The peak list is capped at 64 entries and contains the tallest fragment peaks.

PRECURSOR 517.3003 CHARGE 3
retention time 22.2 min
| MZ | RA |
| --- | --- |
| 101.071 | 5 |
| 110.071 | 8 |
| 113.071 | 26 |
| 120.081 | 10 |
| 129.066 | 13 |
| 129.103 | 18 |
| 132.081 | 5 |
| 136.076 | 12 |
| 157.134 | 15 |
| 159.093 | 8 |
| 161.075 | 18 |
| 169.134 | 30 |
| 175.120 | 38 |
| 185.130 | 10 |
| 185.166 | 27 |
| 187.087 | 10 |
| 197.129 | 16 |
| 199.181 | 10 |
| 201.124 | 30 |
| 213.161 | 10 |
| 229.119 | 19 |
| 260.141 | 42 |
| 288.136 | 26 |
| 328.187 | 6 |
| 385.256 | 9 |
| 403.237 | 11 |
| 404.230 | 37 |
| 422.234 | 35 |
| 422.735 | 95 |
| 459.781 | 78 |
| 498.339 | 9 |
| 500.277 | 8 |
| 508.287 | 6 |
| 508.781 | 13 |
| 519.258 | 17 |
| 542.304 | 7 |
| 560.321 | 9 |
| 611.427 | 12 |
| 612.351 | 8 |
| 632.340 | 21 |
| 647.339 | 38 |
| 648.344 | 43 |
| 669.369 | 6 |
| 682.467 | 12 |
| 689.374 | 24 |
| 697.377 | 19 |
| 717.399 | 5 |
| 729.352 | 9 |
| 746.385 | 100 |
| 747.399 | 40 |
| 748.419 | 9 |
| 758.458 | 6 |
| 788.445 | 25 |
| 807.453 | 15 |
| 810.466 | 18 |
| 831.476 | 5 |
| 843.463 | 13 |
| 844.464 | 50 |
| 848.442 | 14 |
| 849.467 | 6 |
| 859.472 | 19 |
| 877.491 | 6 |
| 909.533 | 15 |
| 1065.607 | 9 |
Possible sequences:
1. VLNGTGVVIHTNLGR: probable, 90%
Modified residues: none; Molecular formula: C67H116N22O20; Precursor mass error: +3.5 ppm; Share of listed intensity explained: 14%; Measured neutral mass: 1548.879 Da; Order not fixed by the main ion series: V1-L2, G4-T5, G6-V7, T11-G14
Peaks accounted for: y1+ at 175.12, y5+ at 560.32, y6+ at 697.38, y7+ at 810.47, y8+ at 909.53, y10+ at 1065.61, y12++ at 612.35, y13++ at 669.37, b2+ at 213.16, y5-H2O+ at 542.30, y14-NH3++ at 717.40, a2+ at 185.17, immonium H at 110.07

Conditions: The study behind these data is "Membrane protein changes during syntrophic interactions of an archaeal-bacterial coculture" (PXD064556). Organisms in this study: Nitratidesulfovibrio vulgaris str. Hildenborough and Methanococcus maripaludis S2. Experimental condition: material: whole cells; medium: CCMA medium, anaerobic, 37 °C; time: stationary phase. Peptides were generated by digestion with trypsin. Setup: Orbitrap Exploris 480, HCD.